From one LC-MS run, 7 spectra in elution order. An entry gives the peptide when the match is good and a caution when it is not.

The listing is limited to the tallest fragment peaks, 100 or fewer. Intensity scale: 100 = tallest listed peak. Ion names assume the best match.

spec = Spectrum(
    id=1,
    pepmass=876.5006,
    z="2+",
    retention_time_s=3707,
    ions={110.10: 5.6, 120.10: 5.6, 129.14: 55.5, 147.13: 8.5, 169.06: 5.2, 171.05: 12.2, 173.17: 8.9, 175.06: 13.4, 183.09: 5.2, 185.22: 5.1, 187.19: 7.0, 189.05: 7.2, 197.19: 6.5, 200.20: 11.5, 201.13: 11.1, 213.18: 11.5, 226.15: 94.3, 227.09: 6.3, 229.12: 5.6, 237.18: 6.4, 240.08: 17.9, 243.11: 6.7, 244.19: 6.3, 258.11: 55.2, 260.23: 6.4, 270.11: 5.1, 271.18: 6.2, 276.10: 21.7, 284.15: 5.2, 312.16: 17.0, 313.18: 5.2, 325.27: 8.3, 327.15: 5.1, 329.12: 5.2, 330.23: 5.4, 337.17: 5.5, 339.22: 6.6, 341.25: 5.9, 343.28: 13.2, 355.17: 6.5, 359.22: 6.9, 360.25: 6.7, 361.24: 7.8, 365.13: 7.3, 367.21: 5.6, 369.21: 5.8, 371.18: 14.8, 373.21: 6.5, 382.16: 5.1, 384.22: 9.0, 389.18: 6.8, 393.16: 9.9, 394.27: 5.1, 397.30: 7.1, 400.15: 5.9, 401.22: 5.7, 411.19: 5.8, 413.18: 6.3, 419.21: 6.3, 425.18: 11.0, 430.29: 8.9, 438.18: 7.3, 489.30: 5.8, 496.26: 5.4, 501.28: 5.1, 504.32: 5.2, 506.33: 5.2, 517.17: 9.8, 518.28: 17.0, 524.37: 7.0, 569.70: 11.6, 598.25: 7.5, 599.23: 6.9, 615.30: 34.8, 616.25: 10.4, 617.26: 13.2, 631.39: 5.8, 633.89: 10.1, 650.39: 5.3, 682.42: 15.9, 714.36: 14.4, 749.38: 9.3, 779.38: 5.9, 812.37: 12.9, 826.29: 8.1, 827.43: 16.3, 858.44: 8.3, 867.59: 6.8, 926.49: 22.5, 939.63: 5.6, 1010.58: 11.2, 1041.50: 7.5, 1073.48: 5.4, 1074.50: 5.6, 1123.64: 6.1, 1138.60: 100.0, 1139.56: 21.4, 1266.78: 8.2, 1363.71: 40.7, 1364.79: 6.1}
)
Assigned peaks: y1 at 175.06 | y4 at 518.28 | y5 at 615.30 | y6 at 714.36 | y7 at 827.43 | y8 at 926.49 | y9 at 1041.50 | y10 at 1138.60 | y11 at 1266.78 | y11++ at 633.89 | y12 at 1363.71 | y12++ at 682.42 | b2 at 189.05 | b3 at 276.10 | b4 at 389.18 | b8 at 826.29 | y4-NH3 at 501.28 | y5-NH3 at 598.25 | b2-H2O at 171.05 | b3-H2O at 258.11 | b4-H2O at 371.18 | a4 at 361.24 | a10 at 1010.58 | y10++ or b11++ at 569.70 | y5 isotope at 616.25 | y10 isotope at 1139.56 | y12 isotope at 1364.79
Candidate peptides:
1) TSSIPKPDVIVPISE(+14.02)R (prob. 85%)
Modifications: methylation on E15 | Formula: C78H134N20O25 | Calculated mass: 1750.9829 Da | Species: Salmonella phage

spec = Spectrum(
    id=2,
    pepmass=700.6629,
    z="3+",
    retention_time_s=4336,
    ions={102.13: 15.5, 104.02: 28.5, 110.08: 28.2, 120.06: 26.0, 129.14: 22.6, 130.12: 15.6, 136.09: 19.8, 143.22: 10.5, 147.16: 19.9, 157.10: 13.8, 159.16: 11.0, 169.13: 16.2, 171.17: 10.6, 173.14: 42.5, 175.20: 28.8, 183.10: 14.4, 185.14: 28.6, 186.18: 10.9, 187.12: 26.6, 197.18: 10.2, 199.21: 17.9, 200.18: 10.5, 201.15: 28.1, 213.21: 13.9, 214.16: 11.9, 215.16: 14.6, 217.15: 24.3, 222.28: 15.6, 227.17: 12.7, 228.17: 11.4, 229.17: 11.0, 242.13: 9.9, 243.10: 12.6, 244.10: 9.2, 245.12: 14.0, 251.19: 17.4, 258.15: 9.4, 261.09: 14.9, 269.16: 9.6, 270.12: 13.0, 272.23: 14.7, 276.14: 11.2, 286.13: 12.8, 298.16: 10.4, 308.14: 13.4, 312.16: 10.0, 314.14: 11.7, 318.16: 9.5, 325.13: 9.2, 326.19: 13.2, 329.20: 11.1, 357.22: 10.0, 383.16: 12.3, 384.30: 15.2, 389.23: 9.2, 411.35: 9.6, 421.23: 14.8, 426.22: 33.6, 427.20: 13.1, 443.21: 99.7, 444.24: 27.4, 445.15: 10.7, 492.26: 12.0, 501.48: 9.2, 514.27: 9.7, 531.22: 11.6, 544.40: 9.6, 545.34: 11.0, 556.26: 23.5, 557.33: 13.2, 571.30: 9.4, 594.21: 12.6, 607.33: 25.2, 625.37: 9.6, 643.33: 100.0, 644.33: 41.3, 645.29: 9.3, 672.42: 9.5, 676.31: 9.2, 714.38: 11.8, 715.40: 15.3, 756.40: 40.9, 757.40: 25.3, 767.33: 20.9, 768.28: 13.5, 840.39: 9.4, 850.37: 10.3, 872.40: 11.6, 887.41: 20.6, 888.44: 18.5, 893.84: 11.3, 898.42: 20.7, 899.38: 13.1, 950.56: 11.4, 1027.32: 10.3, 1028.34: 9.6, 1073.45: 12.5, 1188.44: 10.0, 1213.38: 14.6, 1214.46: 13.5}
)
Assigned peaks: y1 at 175.20 | y4 at 443.21 | y4++ at 222.28 | y5 at 556.26 | y6 at 643.33 | y7 at 756.40 | y8 at 887.41 | y10 at 1073.45 | y15++ at 840.39 | b2 at 251.19 | b3 at 308.14 | b4 at 421.23 | b5 at 492.26 | b7 at 767.33 | b7++ at 384.30 | b8 at 898.42 | b9 at 1027.32 | b9++ at 514.27 | b11 at 1213.38 | y1-H2O at 157.10 | y4-NH3 at 426.22 | y6-H2O at 625.37 | b6 or b11++ at 607.33 | imm(M) at 104.02 | imm(H) at 110.08 | y4-NH3 isotope at 427.20 | y4 isotope at 444.24 | y6 isotope at 644.33 | y7 isotope at 757.40 | b7 isotope at 768.28 | b8 isotope at 899.38 | b11 isotope at 1214.46
Candidate peptides:
1) IHGLADC(+57.02)MQ(+0.98)GEMISLPGNR (prob. 98%)
Modifications: carbamidomethylation on C7 and deamidation on Q9 | Formula: C86H142N26O29S3 | Calculated mass: 2098.9598 Da

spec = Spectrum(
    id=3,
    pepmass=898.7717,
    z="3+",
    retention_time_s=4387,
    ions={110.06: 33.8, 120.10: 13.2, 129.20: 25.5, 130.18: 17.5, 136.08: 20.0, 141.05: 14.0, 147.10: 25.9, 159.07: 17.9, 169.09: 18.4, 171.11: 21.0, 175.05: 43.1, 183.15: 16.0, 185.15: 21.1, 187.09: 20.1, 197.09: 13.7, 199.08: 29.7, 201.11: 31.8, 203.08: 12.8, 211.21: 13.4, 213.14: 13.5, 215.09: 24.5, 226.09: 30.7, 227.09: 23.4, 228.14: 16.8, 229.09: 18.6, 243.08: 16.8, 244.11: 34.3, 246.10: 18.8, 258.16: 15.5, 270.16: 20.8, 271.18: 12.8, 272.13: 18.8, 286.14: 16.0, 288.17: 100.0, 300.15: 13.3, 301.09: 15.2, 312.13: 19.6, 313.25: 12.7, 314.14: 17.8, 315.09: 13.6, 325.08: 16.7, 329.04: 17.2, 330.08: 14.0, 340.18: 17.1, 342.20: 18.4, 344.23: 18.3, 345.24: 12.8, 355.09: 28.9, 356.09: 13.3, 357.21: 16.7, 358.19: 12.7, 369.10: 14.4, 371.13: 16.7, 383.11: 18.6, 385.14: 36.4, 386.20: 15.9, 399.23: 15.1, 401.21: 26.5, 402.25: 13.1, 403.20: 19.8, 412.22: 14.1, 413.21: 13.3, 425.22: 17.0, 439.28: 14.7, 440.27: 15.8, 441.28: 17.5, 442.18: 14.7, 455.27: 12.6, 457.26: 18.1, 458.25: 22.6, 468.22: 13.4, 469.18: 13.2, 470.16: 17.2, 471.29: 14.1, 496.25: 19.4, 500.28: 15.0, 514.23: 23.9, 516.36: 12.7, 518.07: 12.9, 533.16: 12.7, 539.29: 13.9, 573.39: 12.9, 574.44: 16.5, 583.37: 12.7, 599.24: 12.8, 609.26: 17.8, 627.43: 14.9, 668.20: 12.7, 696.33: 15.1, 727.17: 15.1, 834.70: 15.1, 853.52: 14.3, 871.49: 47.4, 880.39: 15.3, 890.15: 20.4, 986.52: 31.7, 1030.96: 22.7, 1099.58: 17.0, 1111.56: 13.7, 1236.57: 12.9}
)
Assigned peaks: y1 at 175.05 | y2 at 288.17 | y3 at 403.20 | y4 at 516.36 | y7 at 871.49 | y8 at 986.52 | y9 at 1099.58 | y10 at 1236.57 | y17++ at 1030.96 | b2 at 159.07 | b5 at 533.16 | y7-H2O at 853.52 | b2-H2O at 141.05 | b4-NH3 at 385.14 | y2-H2O or b3-H2O at 270.16 | imm(H) at 110.06 | imm(Y) at 136.08
Candidate peptides:
1) ASENMTPQEYIGHHLN(+0.98)NLQLDLR (prob. 95%)
Modifications: deamidation on N16 | Formula: C115H180N34O39S | Calculated mass: 2693.2868 Da

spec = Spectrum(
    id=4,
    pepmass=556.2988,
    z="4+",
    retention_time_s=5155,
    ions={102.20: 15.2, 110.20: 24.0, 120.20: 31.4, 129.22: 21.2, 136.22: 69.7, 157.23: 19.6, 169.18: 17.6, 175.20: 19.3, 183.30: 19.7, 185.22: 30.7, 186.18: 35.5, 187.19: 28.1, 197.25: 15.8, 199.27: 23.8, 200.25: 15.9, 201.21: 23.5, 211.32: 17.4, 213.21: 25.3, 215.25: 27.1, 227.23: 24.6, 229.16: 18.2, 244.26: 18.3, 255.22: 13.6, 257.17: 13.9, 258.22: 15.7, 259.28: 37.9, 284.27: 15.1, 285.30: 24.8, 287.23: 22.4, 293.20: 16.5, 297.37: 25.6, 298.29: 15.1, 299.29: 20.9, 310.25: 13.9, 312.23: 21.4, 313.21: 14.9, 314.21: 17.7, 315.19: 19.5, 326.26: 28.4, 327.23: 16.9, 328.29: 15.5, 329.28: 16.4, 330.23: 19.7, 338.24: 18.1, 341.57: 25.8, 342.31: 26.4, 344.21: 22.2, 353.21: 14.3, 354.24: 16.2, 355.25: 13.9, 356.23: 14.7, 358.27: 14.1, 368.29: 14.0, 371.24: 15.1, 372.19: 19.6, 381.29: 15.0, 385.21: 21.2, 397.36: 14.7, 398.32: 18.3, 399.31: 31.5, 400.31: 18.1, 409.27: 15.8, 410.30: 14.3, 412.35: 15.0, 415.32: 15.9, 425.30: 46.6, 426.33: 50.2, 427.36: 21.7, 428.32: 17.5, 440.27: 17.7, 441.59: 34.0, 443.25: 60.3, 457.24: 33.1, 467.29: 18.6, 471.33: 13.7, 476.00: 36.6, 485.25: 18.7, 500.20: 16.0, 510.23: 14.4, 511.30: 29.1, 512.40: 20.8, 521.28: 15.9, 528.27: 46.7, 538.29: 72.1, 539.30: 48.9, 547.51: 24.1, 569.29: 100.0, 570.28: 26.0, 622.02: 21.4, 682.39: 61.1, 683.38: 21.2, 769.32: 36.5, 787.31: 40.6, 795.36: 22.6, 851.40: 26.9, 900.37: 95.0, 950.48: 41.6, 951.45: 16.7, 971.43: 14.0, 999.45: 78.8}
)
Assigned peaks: y1 at 175.20 | y3 at 399.31 | y5 at 569.29 | y6 at 682.39 | b2 at 287.23 | b4 at 457.24 | b6++ at 326.26 | b8 at 851.40 | b8++ at 426.33 | b9 at 950.48 | b9++ at 476.00 | b11++ at 622.02 | a2 at 259.28 | imm(F) at 120.20 | imm(Y) at 136.22 | y5 isotope at 570.28 | y6 isotope at 683.38 | b9 isotope at 951.45
Candidate peptides:
1) (+26.02)-LFLGHGAEVYEGQIIGIHSR (prob. 90%)
Modifications: an acetaldehyde adduct on the N-terminus | Calculated mass: 2221.1644 Da

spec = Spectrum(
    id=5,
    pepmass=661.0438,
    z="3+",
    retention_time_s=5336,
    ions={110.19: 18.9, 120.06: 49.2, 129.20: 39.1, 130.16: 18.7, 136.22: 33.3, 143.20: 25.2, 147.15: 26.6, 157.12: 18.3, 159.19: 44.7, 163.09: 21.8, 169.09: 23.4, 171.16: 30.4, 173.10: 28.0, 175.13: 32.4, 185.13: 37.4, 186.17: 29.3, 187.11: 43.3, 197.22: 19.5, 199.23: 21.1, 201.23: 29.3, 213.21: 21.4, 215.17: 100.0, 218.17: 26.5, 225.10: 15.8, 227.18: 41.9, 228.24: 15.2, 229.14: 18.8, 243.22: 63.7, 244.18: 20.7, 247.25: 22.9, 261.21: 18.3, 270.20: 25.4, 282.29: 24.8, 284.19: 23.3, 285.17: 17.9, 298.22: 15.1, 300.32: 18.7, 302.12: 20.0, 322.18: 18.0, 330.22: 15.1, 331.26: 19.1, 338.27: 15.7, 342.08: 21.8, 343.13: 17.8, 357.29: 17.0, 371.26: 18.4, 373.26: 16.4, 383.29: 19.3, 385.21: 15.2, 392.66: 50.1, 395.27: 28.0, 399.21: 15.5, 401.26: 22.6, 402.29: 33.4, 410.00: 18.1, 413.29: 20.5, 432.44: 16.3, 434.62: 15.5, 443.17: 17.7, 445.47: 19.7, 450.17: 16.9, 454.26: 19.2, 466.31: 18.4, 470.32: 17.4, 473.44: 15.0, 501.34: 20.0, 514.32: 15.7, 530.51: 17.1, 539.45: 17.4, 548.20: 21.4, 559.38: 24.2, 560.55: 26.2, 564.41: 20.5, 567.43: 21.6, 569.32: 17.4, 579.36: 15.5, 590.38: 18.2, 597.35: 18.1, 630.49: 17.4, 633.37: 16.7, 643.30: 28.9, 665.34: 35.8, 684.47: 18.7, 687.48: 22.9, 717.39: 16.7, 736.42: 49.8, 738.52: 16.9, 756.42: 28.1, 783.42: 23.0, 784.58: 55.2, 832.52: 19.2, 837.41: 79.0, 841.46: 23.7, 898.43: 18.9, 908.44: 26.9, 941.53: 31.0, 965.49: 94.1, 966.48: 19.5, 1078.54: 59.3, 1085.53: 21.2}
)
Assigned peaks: y1 at 147.15 | y2 at 218.17 | y3 at 331.26 | y4 at 402.29 | y5 at 501.34 | y6 at 687.48 | y7 at 784.58 | y10 at 1085.53 | y13++ at 756.42 | y15++ at 841.46 | y17++ at 941.53 | b2 at 187.11 | b3 at 300.32 | b4 at 357.29 | b5 at 470.32 | b7 at 783.42 | y1-H2O at 129.20 | b2-H2O at 169.09 | b7++ or y7++ at 392.66 | imm(W) at 159.19
Candidate peptides:
1) VSLGLK(+57.02)QLGEDPWVAIAK (prob. 70%)

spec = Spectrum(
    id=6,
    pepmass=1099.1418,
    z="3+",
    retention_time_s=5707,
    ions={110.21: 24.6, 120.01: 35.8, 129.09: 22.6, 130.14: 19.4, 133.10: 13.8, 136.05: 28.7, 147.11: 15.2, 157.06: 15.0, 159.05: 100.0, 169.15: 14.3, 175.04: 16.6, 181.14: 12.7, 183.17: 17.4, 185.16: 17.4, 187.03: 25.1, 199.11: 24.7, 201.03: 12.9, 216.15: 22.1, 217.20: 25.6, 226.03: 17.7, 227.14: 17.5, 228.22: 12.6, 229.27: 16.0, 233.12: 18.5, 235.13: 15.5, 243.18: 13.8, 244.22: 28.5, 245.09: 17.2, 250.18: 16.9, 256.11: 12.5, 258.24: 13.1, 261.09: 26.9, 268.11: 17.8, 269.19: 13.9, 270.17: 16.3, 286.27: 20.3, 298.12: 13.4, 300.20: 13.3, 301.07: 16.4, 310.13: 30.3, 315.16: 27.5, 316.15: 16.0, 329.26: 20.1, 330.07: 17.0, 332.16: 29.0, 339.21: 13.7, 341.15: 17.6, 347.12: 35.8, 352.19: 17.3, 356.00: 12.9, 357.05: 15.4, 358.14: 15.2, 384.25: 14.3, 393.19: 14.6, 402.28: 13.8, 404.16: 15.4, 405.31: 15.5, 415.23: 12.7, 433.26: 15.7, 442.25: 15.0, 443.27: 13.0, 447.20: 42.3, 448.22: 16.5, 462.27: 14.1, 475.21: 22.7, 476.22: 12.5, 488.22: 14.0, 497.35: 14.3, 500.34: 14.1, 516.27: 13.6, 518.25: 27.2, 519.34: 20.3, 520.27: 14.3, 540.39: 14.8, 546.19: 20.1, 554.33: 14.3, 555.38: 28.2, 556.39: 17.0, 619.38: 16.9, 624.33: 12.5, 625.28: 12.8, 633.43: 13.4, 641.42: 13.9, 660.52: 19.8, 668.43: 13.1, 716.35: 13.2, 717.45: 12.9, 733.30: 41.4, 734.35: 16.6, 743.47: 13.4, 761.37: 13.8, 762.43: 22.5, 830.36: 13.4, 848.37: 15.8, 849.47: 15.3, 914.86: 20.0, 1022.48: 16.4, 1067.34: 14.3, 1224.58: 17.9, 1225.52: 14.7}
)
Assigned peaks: y1 at 147.11 | y2 at 310.13 | y3 at 447.20 | y4 at 518.25 | y5 at 619.38 | y6 at 733.30 | y7 at 848.37 | y9 at 1022.48 | b2 at 129.09 | b3 at 315.16 | b4 at 475.21 | b5 at 546.19 | b9 at 1067.34 | y6-NH3 at 716.35 | y7-H2O at 830.36 | y11 or b22++ at 1224.58 | imm(F) at 120.01 | imm(Y) at 136.05 | imm(W) at 159.05 | y3 isotope at 448.22 | y6 isotope at 734.35
Candidate peptides:
1) AGWC(+57.02)ADYNEPTSFLNTMLSDSSN(+0.98)NTAHYK (prob. 55%)
2) AGWC(+57.02)ADYNEPTSFLNTMLSDSSNN(+0.98)TAHYK (prob. 40%)

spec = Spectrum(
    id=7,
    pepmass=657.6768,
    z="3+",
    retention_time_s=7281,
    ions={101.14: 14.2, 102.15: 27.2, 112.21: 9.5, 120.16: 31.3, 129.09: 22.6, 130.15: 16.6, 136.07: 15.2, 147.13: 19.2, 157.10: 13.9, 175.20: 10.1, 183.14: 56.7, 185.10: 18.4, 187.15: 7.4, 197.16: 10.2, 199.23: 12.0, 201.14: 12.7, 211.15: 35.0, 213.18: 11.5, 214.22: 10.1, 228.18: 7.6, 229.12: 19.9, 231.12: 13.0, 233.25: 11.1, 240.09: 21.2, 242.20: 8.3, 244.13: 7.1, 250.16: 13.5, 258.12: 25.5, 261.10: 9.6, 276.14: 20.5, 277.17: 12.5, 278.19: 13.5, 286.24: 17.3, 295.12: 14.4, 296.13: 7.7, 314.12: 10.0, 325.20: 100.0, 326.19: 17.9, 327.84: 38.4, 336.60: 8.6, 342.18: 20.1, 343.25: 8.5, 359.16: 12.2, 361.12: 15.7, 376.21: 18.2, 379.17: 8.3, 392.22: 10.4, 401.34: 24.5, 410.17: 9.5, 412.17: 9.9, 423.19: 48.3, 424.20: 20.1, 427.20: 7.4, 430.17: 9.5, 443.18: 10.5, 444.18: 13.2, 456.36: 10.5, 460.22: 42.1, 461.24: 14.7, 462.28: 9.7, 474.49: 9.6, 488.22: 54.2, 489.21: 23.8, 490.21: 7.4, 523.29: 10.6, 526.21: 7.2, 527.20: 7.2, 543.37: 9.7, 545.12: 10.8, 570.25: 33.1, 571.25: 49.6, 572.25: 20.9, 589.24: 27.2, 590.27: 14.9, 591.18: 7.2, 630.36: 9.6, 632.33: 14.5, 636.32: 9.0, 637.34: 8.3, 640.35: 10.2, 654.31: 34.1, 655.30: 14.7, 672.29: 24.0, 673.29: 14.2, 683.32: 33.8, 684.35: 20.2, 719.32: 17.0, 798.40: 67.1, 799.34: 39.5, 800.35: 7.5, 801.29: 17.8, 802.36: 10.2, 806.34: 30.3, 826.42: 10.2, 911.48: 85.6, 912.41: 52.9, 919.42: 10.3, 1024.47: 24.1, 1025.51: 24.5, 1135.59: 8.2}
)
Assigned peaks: y1 at 147.13 | y2 at 276.14 | y3 at 423.19 | y4 at 570.25 | y5 at 683.32 | y5++ at 342.18 | y6 at 798.40 | y7 at 911.48 | y7++ at 456.36 | y8 at 1024.47 | b2 at 211.15 | b3 at 325.20 | b4 at 488.22 | b5 at 589.24 | b8++ at 474.49 | y1-H2O at 129.09 | y2-H2O at 258.12 | b5-H2O at 571.25 | b6-H2O at 672.29 | a2 at 183.14 | a4 at 460.22 | imm(F) at 120.16 | imm(Y) at 136.07 | b4 isotope at 489.21 | y6 isotope at 799.34 | y7 isotope at 912.41
Candidate peptides:
1) (+26.02)-ALNYTTEQILDLFFEK (prob. 90%)
Modifications: an acetaldehyde adduct on the N-terminus | Calculated mass: 1970.0037 Da

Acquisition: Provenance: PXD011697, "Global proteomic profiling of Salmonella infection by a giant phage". Sample: Salmonella phage SPN3US. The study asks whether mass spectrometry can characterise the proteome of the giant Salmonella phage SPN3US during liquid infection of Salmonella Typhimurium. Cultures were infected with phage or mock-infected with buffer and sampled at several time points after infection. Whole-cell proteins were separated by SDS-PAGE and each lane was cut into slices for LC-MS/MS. Sample conditions: material: cells; medium: M9CA medium with glucose. For digestion, trypsin was used. For these measurements the instrument was Orbitrap Fusion Lumos. Fragments were measured at unit resolution, so match them within 0.5 m/z.